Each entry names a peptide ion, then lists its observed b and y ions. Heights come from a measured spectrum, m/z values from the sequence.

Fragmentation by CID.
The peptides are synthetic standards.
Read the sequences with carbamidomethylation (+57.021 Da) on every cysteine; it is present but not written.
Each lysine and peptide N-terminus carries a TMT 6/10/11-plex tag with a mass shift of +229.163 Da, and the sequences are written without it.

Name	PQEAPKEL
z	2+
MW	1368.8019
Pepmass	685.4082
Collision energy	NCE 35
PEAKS
455.282 0.190 b2
555.340 0.360 b6++
584.324 0.720 b3
618.402 0.060 y3
619.861 1.000 b7++
655.361 0.600 b4
715.455 0.620 y4
752.414 0.020 b5
786.492 0.600 y5
915.535 0.150 y6
1043.593 0.050 y7

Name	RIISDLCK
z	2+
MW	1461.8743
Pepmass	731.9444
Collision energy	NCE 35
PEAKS
376.276 0.190 y1
386.271 0.080 b1
407.753 0.010 b5++
482.770 0.020 y6++
499.355 0.030 b2
536.306 0.070 y2
544.310 0.010 b7++
612.439 0.030 b3
649.390 1.000 y3
699.471 0.460 b4
764.417 0.060 y4
814.498 0.960 b5
851.449 0.070 y5
927.582 0.040 b6
964.534 0.090 y6
1077.618 0.160 y7
1087.613 0.070 b7

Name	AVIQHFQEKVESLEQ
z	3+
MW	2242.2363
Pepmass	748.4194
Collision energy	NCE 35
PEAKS
276.119 0.059 y2
301.207 0.059 b1
389.742 0.412 b5++
400.276 0.118 b2
463.276 0.294 b6++
476.235 0.059 y4
513.360 0.118 b3
527.306 0.294 b7++
591.827 0.294 b8++
595.827 0.176 y8++
605.278 0.235 y5
641.418 0.706 b4
704.346 0.235 y6
770.456 0.529 b9++
778.477 0.353 b5
801.920 0.118 y11++
819.990 0.588 b10++
884.512 0.882 b11++
922.491 0.118 y13++
925.546 0.176 b6
928.028 0.235 b12++
972.025 0.118 y14++
984.570 0.471 b13++
1049.091 1.000 b14++
1061.604 0.118 y7
1190.647 0.118 y8
1318.705 0.118 y9